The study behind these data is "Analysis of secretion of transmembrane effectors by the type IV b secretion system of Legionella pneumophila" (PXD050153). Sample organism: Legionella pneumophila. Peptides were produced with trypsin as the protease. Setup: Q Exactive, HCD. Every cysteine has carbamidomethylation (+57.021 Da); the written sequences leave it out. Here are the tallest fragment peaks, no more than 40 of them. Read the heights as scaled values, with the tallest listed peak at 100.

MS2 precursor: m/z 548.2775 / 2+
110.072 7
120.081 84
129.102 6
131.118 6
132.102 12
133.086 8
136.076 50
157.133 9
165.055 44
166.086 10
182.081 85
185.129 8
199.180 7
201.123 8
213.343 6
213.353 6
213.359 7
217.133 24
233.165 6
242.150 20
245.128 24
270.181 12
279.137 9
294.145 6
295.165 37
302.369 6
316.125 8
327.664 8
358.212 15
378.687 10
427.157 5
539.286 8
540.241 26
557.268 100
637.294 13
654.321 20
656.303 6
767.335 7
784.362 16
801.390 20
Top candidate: LQSNNPFLY (99%)
Modified residues: none
Molecular formula: C51H74N12O15
Monoisotopic mass: 1094.5397 Da
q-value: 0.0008
Neutral mass: 1094.540 Da
Ions assigned:
- 182.081: y1
- 295.165: y2
- 539.286: y4
- 242.150: b2
- 557.268: b5
- 654.321: b6
- 801.390: b7
- 540.241: b5-NH3
- 637.294: b6-NH3
- 784.362: b7-NH3
- 217.133: internal PF-CO
- 245.128: internal PF
- 316.125: internal SNN
- 358.212: internal PFL
- 120.081: F immonium
- 136.076: Y immonium